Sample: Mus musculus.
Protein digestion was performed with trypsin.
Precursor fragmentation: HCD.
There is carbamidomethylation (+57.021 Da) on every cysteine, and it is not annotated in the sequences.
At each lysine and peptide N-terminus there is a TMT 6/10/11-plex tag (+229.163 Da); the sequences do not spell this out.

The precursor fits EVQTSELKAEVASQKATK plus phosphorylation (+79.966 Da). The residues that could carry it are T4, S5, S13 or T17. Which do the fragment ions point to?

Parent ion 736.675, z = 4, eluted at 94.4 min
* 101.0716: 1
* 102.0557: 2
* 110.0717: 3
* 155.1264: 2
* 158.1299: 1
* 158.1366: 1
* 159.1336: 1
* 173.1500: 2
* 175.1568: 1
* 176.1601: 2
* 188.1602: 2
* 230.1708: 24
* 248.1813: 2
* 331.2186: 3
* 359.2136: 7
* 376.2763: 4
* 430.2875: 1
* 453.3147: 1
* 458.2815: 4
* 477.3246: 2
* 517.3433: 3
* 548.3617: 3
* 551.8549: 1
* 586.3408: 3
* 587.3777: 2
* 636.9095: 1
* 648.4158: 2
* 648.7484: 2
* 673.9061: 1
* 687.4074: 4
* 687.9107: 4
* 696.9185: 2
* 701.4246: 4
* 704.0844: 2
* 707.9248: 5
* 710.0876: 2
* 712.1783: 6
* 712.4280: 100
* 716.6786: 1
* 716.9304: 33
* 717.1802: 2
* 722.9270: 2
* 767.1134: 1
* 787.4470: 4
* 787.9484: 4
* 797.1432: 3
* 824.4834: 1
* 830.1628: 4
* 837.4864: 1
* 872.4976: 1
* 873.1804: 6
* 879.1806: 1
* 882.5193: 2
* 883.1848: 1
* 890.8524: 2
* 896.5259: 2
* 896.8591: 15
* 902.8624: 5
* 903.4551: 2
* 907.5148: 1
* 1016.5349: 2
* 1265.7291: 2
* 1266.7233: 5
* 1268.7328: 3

S13 is the site: EVQTSELKAEVAS[Phospho]QKATK. y2 at 477.3246, y5^2 at 517.3433 and y3 at 548.3617 will fit S13 but will not fit T17. The fragment evidence, b8^2 at 687.4074, b9^2 at 722.9270 and b10^2 at 787.4470, agrees with S13 but not with S5. Agreement with b8^2 at 687.4074, b9^2 at 722.9270 and b10^2 at 787.4470 is found for S13 but not for T4.

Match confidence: very strong, 99%
What each peak is: 101.0716 imm Q, 102.0557 imm E, 230.1708 cleaved tag, 331.2186 a1, 359.2136 b1, 376.2763 y1, 430.2875 a2, 453.3147 y4^2, 458.2815 b2, 477.3246 y2, 517.3433 y5^2, 548.3617 y3, 551.8549 y6-H3PO4^2, 586.3408 b3, 587.3777 y7-H3PO4^2, 636.9095 y8-H3PO4^2, 687.4074 b8^2, 687.9107 b8^2 iso1, 701.4246 y9-H3PO4^2, 712.1783 parent-H3PO4^4, 722.9270 b9^2, 787.4470 b10^2, 787.9484 b10^2 iso1, 872.4976 b12^2